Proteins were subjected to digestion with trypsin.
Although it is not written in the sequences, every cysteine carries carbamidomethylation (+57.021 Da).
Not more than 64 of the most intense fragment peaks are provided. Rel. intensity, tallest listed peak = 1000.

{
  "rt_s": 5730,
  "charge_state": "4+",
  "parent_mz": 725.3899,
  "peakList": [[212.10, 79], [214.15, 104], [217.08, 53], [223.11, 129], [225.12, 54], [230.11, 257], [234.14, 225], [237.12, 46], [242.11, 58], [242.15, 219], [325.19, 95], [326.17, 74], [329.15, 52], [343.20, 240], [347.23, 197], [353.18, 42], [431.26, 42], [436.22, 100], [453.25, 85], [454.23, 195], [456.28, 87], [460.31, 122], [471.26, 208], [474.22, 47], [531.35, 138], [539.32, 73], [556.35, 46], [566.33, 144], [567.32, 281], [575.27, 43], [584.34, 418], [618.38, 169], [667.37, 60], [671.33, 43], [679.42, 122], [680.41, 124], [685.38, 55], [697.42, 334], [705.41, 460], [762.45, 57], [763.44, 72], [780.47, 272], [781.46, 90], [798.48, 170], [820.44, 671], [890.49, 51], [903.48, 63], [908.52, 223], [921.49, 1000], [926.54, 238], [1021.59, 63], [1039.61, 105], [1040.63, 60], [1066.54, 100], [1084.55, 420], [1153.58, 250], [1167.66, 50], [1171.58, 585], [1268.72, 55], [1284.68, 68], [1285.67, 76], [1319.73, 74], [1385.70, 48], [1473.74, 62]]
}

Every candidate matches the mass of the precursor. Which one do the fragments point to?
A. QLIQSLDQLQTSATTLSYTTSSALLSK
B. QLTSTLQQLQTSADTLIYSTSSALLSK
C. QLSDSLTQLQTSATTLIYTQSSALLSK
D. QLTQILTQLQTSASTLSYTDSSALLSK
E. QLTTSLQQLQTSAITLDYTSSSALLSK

It is D, QLTQILTQLQTSASTLSYTDSSALLSK. Ion types: b and y; matched: 8 for A, 8 for B, 9 for C, 19 for D and 11 for E.

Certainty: 0.99
Marked peaks: internal-TQ-18 212.10, a2 214.15, internal-TD 217.08, b2-17 225.12, internal-TQ 230.11, y2 234.14, b2 242.15, b3-18 325.19, b3-17 326.17, b3 343.20, y3 347.23, b4-18 453.25, b4-17 454.23, internal-LTQI 456.28, y4 460.31, b4 471.26, y5 531.35, a5 556.35, b5-18 566.33, b5-17 567.32, b5 584.34, y6 618.38, b6-18 679.42, b6 697.42, y7 705.41, b7-18 780.47, b7 798.48, y8 820.44, y9-18 903.48, b8-18 908.52, y9 921.49, b8 926.54, b9 1039.61, y10-18 1066.54, y10 1084.55, y11-18 1153.58, y11 1171.58, b11 1268.72